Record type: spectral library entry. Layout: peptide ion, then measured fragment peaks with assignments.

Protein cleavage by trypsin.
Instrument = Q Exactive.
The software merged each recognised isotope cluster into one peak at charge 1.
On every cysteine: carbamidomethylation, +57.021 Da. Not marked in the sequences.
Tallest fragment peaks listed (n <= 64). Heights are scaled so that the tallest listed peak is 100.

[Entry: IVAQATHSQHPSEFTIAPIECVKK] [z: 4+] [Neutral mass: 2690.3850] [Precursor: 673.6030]
# Ion m/z,height,label
110.071,11,H immonium
120.080,7,F immonium
129.102,18,y1-18
130.086,7,y1-17
147.112,9,y1
171.075,11,
177.101,3,
183.148,25,PI-28 internal
185.091,5,PS internal
185.164,32,a2
188.101,4,
200.102,6,AQ internal
211.143,11,PI internal
213.158,16,b2
242.149,7,
275.207,5,y2
284.160,8,
296.124,3,PSE-18 internal
298.172,4,
314.133,4,PSE internal
317.180,4,
460.254,4,
500.216,8,PIEC internal
534.308,6,y4
544.235,6,
562.254,3,
599.284,4,PIECV internal
663.346,17,y5
679.364,7,
745.367,6,
753.364,3,
776.426,9,y6
803.889,3,
804.384,3,
810.401,4,
857.394,26,
861.390,5,
873.480,100,y7
944.517,22,y8
977.573,32,
990.445,3,
1073.543,14,b10
1135.510,4,
1140.549,21,
1174.512,6,
1257.626,4,b12
1321.588,5,
1344.631,6,
1368.653,4,b13-18
1386.661,20,b13
1404.619,24,
1422.631,5,
1503.685,5,
1506.740,4,
1517.706,5,
1533.735,24,b14
1590.766,8,
1599.758,5,
1616.774,76,b15-18
1634.784,17,b15
1636.776,5,
1729.844,7,b16-18
1818.885,3,
2018.921,3,
Confidence in the match: 0.99

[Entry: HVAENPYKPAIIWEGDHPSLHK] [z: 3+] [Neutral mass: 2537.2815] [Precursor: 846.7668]
# Ion m/z,height,label
110.071,100,H immonium
120.080,5,
129.102,58,y1-18
130.086,9,y1-17
136.075,8,Y immonium
138.066,10,
141.102,9,PA-28 internal
147.112,14,y1
156.076,7,
159.091,12,W immonium
164.117,21,
169.096,36,PA internal
171.112,5,VA internal
199.179,4,
209.139,98,a2
233.128,11,PY-28 internal
237.133,79,b2
240.131,5,
244.091,4,EN internal
261.122,6,PY internal
266.160,5,y2-18
282.180,22,PAI internal
284.169,14,y2
290.159,18,b3-18
292.164,6,YK internal
308.170,7,b3
315.128,5,AEN internal
381.213,4,
389.215,16,PYK internal
395.264,5,PAII internal
397.253,6,y3
435.234,6,HPSL internal
437.213,12,b4
453.247,4,
484.286,5,y4
523.259,4,a5
529.255,5,
534.226,5,b5-17
551.253,53,b5
554.277,6,b10^2
581.336,28,y5
670.381,5,
700.381,7,y6-18
718.397,24,y6
783.366,8,
800.398,9,y14^2
811.362,16,b7
828.389,12,
890.435,19,y8
939.456,9,b8
940.447,4,
994.513,4,y17^2
1001.477,4,y9-18
1019.488,12,y9
1020.479,5,
1078.462,4,
1205.571,25,y10
1318.626,14,y11
1599.793,7,y14
1600.816,13,
1601.796,5,
1691.836,23,
2302.117,20,y20
2537.254,9,
Confidence in the match: 0.99